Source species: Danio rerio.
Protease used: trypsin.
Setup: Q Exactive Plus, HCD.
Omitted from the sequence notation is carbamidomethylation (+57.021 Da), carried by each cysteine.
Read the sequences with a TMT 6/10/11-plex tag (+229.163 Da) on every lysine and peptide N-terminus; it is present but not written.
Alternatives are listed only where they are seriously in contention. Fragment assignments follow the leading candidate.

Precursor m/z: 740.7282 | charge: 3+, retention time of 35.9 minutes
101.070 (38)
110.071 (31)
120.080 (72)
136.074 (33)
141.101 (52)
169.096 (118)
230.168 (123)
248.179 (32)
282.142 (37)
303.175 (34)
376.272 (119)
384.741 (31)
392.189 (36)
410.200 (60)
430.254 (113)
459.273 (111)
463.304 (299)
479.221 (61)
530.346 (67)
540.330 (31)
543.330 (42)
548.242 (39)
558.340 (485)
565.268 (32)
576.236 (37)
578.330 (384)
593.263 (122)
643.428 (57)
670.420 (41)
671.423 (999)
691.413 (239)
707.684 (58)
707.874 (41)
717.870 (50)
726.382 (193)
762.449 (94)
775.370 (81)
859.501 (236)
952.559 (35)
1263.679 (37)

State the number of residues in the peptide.
Length: 17 residues.

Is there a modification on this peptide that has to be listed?
Reportable modification: yes; phosphorylation on S10.

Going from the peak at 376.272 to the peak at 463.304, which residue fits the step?
A difference of 87.032 is observed; it matches serine (S), residue mass 87.032.

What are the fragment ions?
- y(1) +K, 376.27
- y(2) +S, 463.30
- y(3) +D, 578.33
- y(4) +I, 691.41
- y(5) +A, 762.45
- y(6) +P, 859.50
- y(6)²⁺, 430.25
- y(12)²⁺, 775.37
- b(3) +GAT, 459.27
- b(4) +V, 558.34
- b(5) +L, 671.42
- b(8) +PPS, 952.56
- y(12)-H3PO4²⁺, 726.38
- b(4)-H2O, 540.33
- b(11)-H3PO4, 1263.68
- a(4), 530.35
- a(5), 643.43
- internal PA-CO, 141.10
- internal PA, 169.10
- internal PPS, 282.14
- internal PPSQ, 410.20
- immonium Q, 101.07
- cleaved tag, 230.17

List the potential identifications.
GATVLPPSQS(+79.97)NPAIDSK
Posterior probability: 95%
Next best: none found

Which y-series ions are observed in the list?
y1, y2, y3, y4, y5, y6 and y12.